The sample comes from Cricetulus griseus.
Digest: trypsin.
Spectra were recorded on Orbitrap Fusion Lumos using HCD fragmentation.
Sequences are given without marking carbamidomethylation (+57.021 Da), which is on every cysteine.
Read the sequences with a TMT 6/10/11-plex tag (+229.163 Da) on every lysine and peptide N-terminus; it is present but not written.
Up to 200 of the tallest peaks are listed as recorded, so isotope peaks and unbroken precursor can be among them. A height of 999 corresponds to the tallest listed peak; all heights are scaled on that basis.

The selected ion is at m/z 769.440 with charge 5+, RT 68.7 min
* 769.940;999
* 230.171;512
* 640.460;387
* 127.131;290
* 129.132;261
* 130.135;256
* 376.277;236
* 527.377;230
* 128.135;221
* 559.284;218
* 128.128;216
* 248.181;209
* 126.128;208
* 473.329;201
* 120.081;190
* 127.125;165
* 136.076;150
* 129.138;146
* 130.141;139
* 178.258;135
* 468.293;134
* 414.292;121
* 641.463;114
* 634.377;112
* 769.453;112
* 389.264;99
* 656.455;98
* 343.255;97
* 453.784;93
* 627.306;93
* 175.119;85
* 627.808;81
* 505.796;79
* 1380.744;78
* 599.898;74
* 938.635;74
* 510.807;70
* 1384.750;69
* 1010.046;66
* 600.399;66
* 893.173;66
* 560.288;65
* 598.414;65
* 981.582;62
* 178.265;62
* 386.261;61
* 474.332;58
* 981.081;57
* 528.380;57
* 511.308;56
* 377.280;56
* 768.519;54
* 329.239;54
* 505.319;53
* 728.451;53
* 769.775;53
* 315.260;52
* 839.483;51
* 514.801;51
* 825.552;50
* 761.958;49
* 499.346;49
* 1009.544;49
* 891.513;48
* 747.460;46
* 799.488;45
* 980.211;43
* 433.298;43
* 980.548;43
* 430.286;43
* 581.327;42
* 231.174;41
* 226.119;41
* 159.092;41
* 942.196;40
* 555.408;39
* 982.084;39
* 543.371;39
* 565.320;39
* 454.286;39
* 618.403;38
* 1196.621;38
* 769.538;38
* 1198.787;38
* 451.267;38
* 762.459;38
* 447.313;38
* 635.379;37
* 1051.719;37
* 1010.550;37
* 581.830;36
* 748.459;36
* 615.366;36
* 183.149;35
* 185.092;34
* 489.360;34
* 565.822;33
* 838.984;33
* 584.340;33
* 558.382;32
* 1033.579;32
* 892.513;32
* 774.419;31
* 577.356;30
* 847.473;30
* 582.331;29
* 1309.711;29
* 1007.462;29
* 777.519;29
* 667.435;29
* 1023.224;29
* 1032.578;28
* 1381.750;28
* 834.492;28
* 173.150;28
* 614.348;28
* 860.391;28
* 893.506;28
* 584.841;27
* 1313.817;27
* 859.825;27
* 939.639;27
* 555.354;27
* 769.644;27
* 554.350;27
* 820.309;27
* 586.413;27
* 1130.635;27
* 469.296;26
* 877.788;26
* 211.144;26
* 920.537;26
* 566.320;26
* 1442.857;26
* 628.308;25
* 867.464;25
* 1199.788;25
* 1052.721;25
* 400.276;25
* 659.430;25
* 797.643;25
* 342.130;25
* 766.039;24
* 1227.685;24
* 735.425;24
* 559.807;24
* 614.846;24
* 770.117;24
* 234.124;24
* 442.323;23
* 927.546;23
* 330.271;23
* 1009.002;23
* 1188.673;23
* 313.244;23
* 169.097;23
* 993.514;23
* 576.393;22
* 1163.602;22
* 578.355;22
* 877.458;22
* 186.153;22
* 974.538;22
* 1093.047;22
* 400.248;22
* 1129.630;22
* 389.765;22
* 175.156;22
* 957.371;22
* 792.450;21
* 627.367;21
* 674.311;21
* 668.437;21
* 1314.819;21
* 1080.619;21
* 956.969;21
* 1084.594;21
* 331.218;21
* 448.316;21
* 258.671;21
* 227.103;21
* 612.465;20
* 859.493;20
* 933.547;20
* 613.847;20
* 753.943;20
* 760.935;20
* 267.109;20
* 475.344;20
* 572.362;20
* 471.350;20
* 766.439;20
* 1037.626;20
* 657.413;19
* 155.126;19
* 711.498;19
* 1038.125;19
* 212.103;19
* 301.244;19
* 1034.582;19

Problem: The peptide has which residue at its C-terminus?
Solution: R = arginine.

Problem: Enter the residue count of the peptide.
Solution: Its length is 27 residues.

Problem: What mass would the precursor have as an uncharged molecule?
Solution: Result 3842.164 Da; calc: (m/z − 1.00728) × 5.

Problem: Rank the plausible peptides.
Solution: IAILHENFTTVKPEDAYEDFIIKPPVR
Estimated probability: 0.99
Could also be: -

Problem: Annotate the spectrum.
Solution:
230.171 → whole tag
640.460 → b4
127.131 → tag reporter
129.132 → tag reporter
130.135 → tag reporter
527.377 → b3
128.135 → tag reporter
128.128 → tag reporter
126.128 → tag reporter
120.081 → immonium F
127.125 → tag reporter
136.076 → immonium Y
129.138 → tag reporter
130.141 → tag reporter
468.293 → y4
414.292 → b2
641.463 → b4 M+1
389.264 → b5++
343.255 → b1
453.784 → b6++
175.119 → y1
599.898 → y8++
938.635 → y6
510.807 → b7++
1010.046 → y15++ M+1
600.399 → y8++ M+1
528.380 → b3 M+1
511.308 → b7++ M+1
315.260 → a1
839.483 → y12++ M+1
825.552 → y5
1009.544 → y15++
231.174 → whole tag M+1
454.286 → b6++ M+1
1198.787 → y8
451.267 → y4-NH3
1051.719 → y7
1010.550 → y15++ M+2
838.984 → y12++
584.340 → b8++
558.382 → TVK internal
777.519 → b5
584.841 → b8++ M+1
1313.817 → y9
939.639 → y6 M+1
469.296 → y4 M+1
1442.857 → y10
1199.788 → y8 M+1
1052.721 → y7 M+1
659.430 → TTVK internal
342.130 → PED internal
766.039 → p-NH3^5
389.765 → b5++ M+1
792.450 → y16+++
1314.819 → y9 M+1
612.465 → a4
657.413 → y9++
Probable second peptide in the scan: LSELCSMLK (2+), giving y1 376.277, b2 430.286, y2 489.360, y5 867.464, y6 980.548, b8 1163.602, y8 1196.621